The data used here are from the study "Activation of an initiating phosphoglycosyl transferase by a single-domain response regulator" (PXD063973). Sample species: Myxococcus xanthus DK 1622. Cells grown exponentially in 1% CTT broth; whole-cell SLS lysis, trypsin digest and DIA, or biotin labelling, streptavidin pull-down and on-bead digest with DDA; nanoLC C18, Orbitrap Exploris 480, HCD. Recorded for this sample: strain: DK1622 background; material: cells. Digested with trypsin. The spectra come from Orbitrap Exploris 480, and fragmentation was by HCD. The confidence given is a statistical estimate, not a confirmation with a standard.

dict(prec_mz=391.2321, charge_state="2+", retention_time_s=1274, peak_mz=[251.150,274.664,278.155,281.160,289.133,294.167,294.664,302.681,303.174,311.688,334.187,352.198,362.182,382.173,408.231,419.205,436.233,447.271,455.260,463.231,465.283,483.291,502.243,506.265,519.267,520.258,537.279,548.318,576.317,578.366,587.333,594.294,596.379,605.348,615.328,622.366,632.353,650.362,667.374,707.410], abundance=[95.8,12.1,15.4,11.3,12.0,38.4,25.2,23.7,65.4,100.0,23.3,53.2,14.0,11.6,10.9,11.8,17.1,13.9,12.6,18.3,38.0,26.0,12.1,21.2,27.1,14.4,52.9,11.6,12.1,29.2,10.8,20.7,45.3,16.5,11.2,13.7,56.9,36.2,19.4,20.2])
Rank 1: GQIHTLL
How sure: very high, 99%
PTMs: none
Formula: C35H60N10O10
Calculated monoisotopic mass: 780.4494 Da
Error: +0.3 ppm
Share of listed intensity explained: 44%
Bond coverage: 5 of 6
Source protein: Phosphate transport regulator (MXAN_2281, Q1DA21)
Location: 76-82
Organism: Myxococcus xanthus
Stretches of unproven order: G1-Q2
Fragment annotation: 632.353 = b6-H2O, 352.198 = int. IHT, 537.279 = b5, 596.379 = y5, 465.283 = y4-H2O, 650.362 = b6, 578.366 = y5-H2O, 519.267 = b5-H2O, 483.291 = y4, 334.187 = int. IHT-H2O, 707.410 = y6-NH3, 436.233 = b4, 520.258 = b5-NH3, 622.366 = a6, 419.205 = b4-NH3, 281.160 = b3-H2O